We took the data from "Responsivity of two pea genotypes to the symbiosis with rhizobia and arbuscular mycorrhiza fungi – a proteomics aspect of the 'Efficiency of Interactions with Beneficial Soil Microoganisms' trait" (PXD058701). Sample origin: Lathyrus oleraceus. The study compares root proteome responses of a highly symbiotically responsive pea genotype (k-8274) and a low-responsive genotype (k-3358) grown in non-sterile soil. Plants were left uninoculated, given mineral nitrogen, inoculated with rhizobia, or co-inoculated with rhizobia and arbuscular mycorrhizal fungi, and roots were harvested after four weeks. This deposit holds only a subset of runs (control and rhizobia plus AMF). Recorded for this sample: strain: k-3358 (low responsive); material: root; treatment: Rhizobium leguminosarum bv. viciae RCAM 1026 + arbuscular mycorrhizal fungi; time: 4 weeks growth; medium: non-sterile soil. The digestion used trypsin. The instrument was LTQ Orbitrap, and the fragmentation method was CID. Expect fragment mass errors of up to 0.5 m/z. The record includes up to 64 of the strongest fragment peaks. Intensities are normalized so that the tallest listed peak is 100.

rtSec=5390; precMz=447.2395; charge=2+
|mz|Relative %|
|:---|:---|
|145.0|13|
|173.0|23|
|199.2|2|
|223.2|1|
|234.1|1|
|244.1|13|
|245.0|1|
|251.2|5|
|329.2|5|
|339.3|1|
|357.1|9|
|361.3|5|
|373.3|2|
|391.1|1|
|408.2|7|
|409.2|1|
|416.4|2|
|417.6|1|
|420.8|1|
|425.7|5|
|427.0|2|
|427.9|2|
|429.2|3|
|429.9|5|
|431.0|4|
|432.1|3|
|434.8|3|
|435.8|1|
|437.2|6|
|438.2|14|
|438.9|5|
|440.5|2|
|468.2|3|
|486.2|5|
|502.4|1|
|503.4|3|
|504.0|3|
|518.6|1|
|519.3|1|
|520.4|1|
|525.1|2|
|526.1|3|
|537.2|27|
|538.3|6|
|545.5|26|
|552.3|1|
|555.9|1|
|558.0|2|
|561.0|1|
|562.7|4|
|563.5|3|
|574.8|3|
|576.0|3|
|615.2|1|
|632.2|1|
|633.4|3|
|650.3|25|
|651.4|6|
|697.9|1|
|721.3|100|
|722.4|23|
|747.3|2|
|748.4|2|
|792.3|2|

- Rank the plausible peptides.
  TAAIEFNK
ID confidence: 0.99

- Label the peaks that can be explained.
  a2+ = 145.0 | b2+ = 173.0 | b3+ = 244.1 | a4+ = 329.2 | b4+ = 357.1 | y6++ = 361.3 | y3+ = 408.2 | y3+ 13C = 409.2 | parent-H2O++ = 438.2 | b5-H2O+ = 468.2 | b5+ = 486.2 | y4+ = 537.2 | y4+ 13C = 538.3 | y5+ = 650.3 | y5+ 13C = 651.4 | y6+ = 721.3 | y6+ 13C = 722.4